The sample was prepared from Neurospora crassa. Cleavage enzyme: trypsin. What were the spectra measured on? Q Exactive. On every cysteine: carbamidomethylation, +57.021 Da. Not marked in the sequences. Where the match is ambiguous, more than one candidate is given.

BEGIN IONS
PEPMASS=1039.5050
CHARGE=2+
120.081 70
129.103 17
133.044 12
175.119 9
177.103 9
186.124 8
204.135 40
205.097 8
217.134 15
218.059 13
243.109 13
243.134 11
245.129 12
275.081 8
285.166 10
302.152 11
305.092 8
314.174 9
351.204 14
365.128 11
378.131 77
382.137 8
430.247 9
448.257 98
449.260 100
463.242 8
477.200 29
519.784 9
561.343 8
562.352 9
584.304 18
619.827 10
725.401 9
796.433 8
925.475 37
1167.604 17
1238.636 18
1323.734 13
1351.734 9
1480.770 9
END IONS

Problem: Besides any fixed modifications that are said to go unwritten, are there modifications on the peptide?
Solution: No modification to report.

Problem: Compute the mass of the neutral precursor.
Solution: Neutral mass: 2076.995 Da; formula: (m/z − 1.00728) × 2.

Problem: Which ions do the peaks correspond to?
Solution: 120.081 (imm. F) | 925.475 (b8) | 1238.636 (b11) | 584.304 (b10²⁺) | 1167.604 (b10) | 1323.734 (a12) | 133.044 (imm. C(cam)) | 365.128 (internal-CGF) | 285.166 (b2) | 619.827 (b11²⁺) | 519.784 (b9²⁺) | 725.401 (b6) | 1351.734 (b12) | 314.174 (internal-AEI) | 1480.770 (b13) | 305.092 (internal-SGC) | 275.081 (internal-GCG) | 796.433 (b7)

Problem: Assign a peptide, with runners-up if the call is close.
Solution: RQPLTEAEIEAIESGCGFA, high

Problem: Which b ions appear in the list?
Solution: b2, b6, b7, b8, b9, b10, b11, b12 and b13.

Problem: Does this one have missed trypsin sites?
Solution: The enzyme failed to cut after R1, giving a count of 1.

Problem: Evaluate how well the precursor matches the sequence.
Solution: m/z calculated: 1039.4966. Resulting error: +8.1 ppm.